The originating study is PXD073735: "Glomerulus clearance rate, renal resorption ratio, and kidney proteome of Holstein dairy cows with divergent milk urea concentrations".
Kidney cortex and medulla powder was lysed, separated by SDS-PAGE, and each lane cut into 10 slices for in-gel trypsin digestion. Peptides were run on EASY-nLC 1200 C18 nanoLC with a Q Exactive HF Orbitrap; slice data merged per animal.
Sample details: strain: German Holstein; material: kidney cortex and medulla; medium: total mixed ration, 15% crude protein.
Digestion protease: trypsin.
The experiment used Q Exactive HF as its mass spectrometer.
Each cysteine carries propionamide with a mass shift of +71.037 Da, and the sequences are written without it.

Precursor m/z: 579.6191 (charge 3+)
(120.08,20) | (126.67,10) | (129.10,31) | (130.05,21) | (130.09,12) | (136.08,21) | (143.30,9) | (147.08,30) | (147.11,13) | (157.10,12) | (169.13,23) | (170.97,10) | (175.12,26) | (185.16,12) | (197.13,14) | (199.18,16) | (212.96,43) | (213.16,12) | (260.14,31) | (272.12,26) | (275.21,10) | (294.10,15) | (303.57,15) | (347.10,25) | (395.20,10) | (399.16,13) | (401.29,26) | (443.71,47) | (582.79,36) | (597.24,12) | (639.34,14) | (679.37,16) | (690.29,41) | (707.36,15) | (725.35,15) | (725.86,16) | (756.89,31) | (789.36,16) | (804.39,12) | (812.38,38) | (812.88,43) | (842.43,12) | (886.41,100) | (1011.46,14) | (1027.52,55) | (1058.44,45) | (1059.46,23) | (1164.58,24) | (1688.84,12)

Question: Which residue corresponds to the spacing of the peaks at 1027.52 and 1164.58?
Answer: Spacing 137.06 -> histidine (H), residue mass 137.06.

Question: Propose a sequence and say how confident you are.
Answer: ICGDIHGQYYDLLR
Confidence: secure, 99%

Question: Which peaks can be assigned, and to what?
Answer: 136.08 [imm Y] | 175.12 [y(1)] | 260.14 [a(2)] | 347.10 [int. CGD] | 401.29 [y(3)] | 582.79 [y(9)(2+)] | 639.34 [y(10)(2+)] | 679.37 [y(5)] | 725.35 [y(12)(2+)] | 725.86 [y(12)(2+) 13C] | 812.38 [y(13)(2+)] | 812.88 [y(13)(2+) 13C] | 842.43 [y(6)] | 1027.52 [y(8)] | 1164.58 [y(9)]

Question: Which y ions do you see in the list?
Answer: y1, y3, y5, y6, y8, y9, y10, y12 and y13.

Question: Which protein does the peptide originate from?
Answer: Serine/threonine-protein phosphatase PP1-gamma catalytic subunit (PPP1CC, P61287), residues 61 to 74 (other genes whose proteins hold it: 1).

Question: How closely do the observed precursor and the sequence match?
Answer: Theoretical m/z 579.6190; mass error +0.2 ppm.

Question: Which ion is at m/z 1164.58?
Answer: Ion: y(9). m/z: 1164.58. Corresponds to the last 9 residues (HGQYYDLLR), charge 1+.